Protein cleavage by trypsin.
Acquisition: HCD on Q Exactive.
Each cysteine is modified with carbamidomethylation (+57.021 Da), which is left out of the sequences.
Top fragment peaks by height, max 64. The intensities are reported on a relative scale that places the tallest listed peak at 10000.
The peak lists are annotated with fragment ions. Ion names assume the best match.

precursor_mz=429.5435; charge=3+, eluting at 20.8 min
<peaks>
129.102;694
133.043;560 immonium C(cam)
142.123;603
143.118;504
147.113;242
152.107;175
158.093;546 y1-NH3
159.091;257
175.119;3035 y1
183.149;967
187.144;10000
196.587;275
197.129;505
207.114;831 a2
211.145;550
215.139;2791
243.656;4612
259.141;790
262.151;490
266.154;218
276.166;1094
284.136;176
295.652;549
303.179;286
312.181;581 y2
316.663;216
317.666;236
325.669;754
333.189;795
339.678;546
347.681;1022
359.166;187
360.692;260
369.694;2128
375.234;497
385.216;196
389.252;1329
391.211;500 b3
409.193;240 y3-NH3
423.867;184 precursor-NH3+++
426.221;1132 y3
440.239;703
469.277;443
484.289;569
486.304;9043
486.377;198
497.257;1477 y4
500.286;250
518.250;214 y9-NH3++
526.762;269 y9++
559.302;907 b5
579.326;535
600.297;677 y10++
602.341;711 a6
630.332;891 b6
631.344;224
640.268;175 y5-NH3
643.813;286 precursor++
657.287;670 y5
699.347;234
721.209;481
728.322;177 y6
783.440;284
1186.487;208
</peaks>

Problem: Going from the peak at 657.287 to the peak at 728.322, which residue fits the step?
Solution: The match is alanine (A): gap 71.035, residue mass 71.037.

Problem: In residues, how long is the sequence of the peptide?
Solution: Its length is 11 residues.

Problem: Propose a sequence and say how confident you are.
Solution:
1. SFRPAACANHR, probability 0.99

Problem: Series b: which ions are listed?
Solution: b3, b5 and b6.